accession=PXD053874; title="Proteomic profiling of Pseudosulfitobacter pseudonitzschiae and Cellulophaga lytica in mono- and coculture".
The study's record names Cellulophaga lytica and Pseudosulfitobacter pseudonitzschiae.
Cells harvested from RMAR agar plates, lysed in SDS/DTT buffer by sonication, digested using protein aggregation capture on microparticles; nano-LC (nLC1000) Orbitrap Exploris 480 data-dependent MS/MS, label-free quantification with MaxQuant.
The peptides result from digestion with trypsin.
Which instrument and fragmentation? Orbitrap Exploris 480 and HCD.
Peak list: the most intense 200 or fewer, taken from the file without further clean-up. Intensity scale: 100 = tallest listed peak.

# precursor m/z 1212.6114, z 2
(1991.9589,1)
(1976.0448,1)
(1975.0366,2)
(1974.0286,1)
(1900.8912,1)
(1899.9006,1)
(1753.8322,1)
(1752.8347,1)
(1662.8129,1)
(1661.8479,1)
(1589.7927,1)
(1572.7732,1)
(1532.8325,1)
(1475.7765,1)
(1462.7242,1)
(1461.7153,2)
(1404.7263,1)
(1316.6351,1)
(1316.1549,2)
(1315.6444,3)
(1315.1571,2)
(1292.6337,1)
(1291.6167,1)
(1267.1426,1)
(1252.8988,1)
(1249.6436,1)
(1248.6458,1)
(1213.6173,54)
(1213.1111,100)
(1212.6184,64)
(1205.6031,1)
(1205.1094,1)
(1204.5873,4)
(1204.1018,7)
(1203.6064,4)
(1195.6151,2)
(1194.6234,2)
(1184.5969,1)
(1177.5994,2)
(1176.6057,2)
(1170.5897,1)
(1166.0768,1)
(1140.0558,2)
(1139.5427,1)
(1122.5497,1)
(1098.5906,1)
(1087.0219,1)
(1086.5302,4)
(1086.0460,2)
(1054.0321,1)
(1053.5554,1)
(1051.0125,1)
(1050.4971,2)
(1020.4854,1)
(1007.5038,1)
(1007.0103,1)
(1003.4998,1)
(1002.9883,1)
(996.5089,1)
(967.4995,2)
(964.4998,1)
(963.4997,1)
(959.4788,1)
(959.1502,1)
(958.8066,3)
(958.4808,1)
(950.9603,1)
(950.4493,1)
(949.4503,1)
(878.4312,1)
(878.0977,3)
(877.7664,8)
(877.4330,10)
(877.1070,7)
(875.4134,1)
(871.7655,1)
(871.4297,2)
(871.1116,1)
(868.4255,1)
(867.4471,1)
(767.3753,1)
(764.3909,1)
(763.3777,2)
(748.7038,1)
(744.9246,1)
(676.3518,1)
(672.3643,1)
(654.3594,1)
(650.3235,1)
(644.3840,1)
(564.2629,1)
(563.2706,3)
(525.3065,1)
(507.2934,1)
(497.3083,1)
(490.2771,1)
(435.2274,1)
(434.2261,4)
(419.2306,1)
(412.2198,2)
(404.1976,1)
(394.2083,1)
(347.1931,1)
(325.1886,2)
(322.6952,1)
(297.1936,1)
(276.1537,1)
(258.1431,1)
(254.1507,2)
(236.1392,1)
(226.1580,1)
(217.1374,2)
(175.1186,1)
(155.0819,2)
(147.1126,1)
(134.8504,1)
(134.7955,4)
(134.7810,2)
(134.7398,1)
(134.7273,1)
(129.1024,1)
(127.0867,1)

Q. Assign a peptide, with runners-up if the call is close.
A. {"GPVASIFYQGLDRAGESIESAEK": "99%"}

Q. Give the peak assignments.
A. [(127.0867, "a2"), (129.1024, "y1-H2O"), (147.1126, "y1"), (155.0819, "b2"), (226.1580, "a3"), (236.1392, "b3-H2O"), (254.1507, "b3"), (258.1431, "y2-H2O"), (276.1537, "y2"), (297.1936, "a4"), (325.1886, "b4"), (347.1931, "y3"), (394.2083, "b5-H2O"), (412.2198, "b5"), (419.2306, "internal-ASIF"), (434.2261, "y4"), (435.2274, "y4 13C"), (497.3083, "a6"), (507.2934, "b6-H2O"), (525.3065, "b6"), (563.2706, "y5"), (654.3594, "b7-H2O"), (672.3643, "b7"), (676.3518, "y6"), (763.3777, "y7"), (868.4255, "y16-NH3^2+"), (875.4134, "y8-NH3"), (949.4503, "y9"), (950.4493, "y9 13C"), (963.4997, "b9"), (964.4998, "b9 13C"), (1007.0103, "y18^2+"), (1007.5038, "y18^2+ 13C"), (1020.4854, "y10"), (1050.4971, "y19^2+"), (1086.0460, "y20^2+"), (1139.5427, "b22^2+"), (1176.6057, "y11"), (1177.5994, "y11 13C"), (1203.6064, "precursor-H2O^2+"), (1204.1018, "precursor-NH3^2+"), (1248.6458, "b12"), (1249.6436, "b12 13C"), (1291.6167, "y12"), (1404.7263, "b13"), (1461.7153, "y14"), (1462.7242, "y14 13C"), (1475.7765, "b14"), (1572.7732, "y15-NH3"), (1589.7927, "y15"), (1661.8479, "b16"), (1752.8347, "y16"), (1753.8322, "y16 13C"), (1899.9006, "y17"), (1900.8912, "y17 13C")]

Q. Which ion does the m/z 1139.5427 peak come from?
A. m/z 1139.5427 corresponds to b22^2+, i.e. the first 22 residues (GPVASIFYQGLDRAGESIESAE), charge 2+.